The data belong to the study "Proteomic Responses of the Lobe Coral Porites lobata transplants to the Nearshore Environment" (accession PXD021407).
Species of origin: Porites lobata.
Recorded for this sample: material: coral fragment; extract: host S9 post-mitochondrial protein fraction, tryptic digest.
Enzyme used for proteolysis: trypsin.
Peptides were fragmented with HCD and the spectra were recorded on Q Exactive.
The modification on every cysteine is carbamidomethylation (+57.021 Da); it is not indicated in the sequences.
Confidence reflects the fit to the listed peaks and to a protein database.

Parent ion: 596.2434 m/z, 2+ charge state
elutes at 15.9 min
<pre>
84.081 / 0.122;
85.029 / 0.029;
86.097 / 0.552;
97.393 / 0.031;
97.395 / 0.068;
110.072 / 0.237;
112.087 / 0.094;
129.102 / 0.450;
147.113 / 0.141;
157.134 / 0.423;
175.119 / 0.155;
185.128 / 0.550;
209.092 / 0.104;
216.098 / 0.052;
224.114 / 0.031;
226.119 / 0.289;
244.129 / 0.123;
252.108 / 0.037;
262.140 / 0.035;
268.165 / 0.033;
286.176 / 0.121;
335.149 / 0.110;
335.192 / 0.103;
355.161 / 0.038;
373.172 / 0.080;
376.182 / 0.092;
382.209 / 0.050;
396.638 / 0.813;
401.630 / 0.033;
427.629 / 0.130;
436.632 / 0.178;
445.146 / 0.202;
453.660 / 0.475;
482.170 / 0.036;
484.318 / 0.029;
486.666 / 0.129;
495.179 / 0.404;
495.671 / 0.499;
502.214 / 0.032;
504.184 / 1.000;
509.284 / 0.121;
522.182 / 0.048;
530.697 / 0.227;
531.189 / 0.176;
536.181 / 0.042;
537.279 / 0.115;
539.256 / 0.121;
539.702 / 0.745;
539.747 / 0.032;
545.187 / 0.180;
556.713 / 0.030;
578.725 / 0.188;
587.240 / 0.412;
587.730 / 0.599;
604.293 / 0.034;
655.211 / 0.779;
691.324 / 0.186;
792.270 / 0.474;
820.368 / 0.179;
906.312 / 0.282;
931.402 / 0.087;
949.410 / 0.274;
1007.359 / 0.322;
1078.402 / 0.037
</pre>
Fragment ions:
y1 +R: 175.119
y2 +C: 335.149
y3 +C: 495.179
y4 +C: 655.211
y5 +H: 792.270
y5^2+: 396.638
y6 +N: 906.312
y6^2+: 453.660
y7 +T: 1007.359
y7^2+: 504.184
y8 +A: 1078.402
y8^2+: 539.702
b2 +LA: 185.128
b3 +T: 286.176
b5 +NH: 537.279
y6-NH3^2+: 445.146
y7-NH3^2+: 495.671
y8-H2O^2+: 530.697
y8-NH3^2+: 531.189
b3-H2O: 268.165
b4-H2O: 382.209
a2: 157.134
a5: 509.284
precursor-H2O^2+: 587.240
precursor-NH3^2+: 587.730
int(TN): 216.098
int(NH-CO): 224.114
int(NH): 252.108
immonium L/I: 86.097
immonium H: 110.072
immonium R-NH3: 112.087
Assignment: LATNHCCCR - high
Mods: only the fixed ones; Elemental formula: C44H74N18O15S3; Bond coverage: 8 of 8; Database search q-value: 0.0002; Measured neutral mass: 1190.472 Da
Apparently also in the isolation window: DKEESVENDK (2+), giving y1 147.113, b2 244.129, y2 262.140, b3 373.172, y3 376.182, b4 502.214, y5 604.293, y6 691.324, y7 820.368, b8 931.402, y8 949.410